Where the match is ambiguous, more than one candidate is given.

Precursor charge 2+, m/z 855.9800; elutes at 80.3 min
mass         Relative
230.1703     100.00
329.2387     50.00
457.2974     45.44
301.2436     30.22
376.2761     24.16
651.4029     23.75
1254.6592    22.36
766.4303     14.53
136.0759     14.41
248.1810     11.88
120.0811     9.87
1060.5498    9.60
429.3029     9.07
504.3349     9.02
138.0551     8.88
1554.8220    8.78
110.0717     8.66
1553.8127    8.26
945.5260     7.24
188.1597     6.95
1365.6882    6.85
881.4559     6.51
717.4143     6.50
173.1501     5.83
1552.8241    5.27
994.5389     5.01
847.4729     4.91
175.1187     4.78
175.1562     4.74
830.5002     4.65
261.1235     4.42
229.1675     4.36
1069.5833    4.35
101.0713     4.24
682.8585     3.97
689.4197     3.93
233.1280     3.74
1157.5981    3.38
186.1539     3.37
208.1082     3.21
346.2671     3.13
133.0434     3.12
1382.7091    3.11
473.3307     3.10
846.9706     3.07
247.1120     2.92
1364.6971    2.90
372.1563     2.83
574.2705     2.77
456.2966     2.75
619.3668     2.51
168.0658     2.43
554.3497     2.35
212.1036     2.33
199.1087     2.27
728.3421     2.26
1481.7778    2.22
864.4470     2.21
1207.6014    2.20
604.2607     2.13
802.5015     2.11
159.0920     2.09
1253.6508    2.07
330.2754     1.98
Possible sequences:
1. [+229.1629]-VQPYLDDFQK[+229.1629] (prob. 0.99)
Modified residues: a TMT 6/10/11-plex tag on the N-terminus and a TMT 6/10/11-plex tag on K10
Elemental formula: C74[13C]8H125N15[15N]2O22
Calculated mass: 1709.9394 Da
Error: +3.5 ppm
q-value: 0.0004
From protein: Apolipoprotein A-I (APOA1, A0ABI7YH13)
Residues: 170-179
Organism: Felis catus
Residues the ladder does not order: none
Labelled peaks: 101.0713 imm. Q | 120.0811 imm. F | 136.0759 imm. Y | 230.1703 whole tag | 233.1280 internal-PY-CO | 261.1235 internal-PY | 301.2436 a1+ | 329.2387 b1+ | 376.2761 y1+ | 429.3029 a2+ | 457.2974 b2+ | 504.3349 y2+ | 554.3497 b3+ | 604.2607 internal-PYLDD | 651.4029 y3+ | 682.8585 y9-H2O++ | 689.4197 a4+ | 717.4143 b4+ | 766.4303 y4+ | 802.5015 a5+ | 830.5002 b5+ | 846.9706 prec-H2O++ | 847.4729 prec-H2O++ 13C | 881.4559 y5+ | 945.5260 b6+ | 994.5389 y6+ | 1060.5498 b7+ | 1157.5981 y7+ | 1254.6592 y8+ | 1364.6971 y9-H2O+ | 1365.6882 y9-NH3+ | 1382.7091 y9+

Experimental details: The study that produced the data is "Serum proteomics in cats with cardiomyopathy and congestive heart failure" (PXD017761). The specimen is from Felis catus. Proteins were cut into peptides with trypsin. The data come from Q Exactive.